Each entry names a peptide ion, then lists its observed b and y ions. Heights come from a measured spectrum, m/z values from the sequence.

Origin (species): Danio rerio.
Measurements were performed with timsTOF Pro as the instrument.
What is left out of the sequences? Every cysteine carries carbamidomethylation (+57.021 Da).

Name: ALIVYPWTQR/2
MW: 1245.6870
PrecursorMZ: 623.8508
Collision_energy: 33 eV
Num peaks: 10
298.213 100 b3
303.178 43 y2
397.281 38 b4
404.225 56 y3
560.344 14 b5
590.305 39 y4
687.357 86 y5
850.421 100 y6
949.489 57 y7
1062.573 15 y8

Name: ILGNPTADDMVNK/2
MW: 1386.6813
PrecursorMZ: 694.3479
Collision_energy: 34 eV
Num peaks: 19
227.175 60 b2
261.156 40 y2
284.197 53 b3
360.224 48 y3
398.240 100 b4
491.265 14 y4
596.340 24 b6
606.292 81 y5
667.377 33 b7
721.319 45 y6
782.404 7 b8
792.356 79 y7
893.403 60 y8
990.456 25 y9
1028.472 26 b10
1104.499 20 y10
1127.540 24 b11
1161.521 22 y11
1274.604 6 y12

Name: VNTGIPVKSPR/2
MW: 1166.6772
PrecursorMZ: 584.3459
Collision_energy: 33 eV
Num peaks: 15
214.119 8 b2
272.172 9 y2
315.166 9 b3
359.204 10 y3
372.188 11 b4
485.272 7 b5
487.299 14 y4
586.367 10 y5
681.393 8 b7
683.420 100 y6
796.504 8 y7
809.488 1 b8
853.525 15 y8
954.573 9 y9
1068.616 2 y10